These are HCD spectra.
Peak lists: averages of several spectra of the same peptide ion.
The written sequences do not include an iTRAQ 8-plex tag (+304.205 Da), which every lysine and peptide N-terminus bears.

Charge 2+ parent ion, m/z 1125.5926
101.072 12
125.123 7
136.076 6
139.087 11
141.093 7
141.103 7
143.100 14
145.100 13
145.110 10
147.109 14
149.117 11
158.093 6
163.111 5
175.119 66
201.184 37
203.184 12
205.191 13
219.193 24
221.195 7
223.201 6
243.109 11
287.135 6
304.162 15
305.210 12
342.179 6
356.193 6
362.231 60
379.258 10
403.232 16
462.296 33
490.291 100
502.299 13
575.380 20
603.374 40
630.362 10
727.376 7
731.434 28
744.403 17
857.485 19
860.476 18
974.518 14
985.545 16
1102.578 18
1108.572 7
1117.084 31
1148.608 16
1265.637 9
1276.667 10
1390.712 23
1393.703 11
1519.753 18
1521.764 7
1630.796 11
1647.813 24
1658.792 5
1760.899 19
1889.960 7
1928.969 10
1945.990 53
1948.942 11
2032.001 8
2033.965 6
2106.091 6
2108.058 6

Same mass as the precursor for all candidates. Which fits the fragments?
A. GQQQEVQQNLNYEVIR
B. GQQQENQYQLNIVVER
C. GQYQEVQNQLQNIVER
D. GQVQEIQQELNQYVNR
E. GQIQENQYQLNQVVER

E, GQIQENQYQLNQVVER.

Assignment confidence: firm, 99%
Annotated peaks: 175.12 -> y(1) +R, 304.16 -> y(2) +E, 403.23 -> y(3) +V, 502.30 -> y(4) +V, 630.36 -> y(5) +Q, 744.40 -> y(6) +N, 857.49 -> y(7) +L, 985.55 -> y(8) +Q, 1148.61 -> y(9) +Y, 1276.67 -> y(10) +Q, 1390.71 -> y(11) +N, 1519.75 -> y(12) +E, 1647.81 -> y(13) +Q, 1760.90 -> y(14) +I, 362.23 -> b(1) +G, 490.29 -> b(2) +Q, 603.37 -> b(3) +I, 731.43 -> b(4) +Q, 860.48 -> b(5) +E, 974.52 -> b(6) +N, 1102.58 -> b(7) +Q, 1265.64 -> b(8) +Y, 1393.70 -> b(9) +Q, 158.09 -> y(1)-NH3, 287.14 -> y(2)-NH3, 727.38 -> y(6)-NH3, 1630.80 -> y(13)-NH3, 462.30 -> a(2), 575.38 -> a(3), 1117.08 -> p-NH3 2+, 243.11 -> int(NQ), 342.18 -> int(NQV), 356.19 -> int(QLN), 101.07 -> immonium Q, 136.08 -> immonium Y, 305.21 -> cleaved tag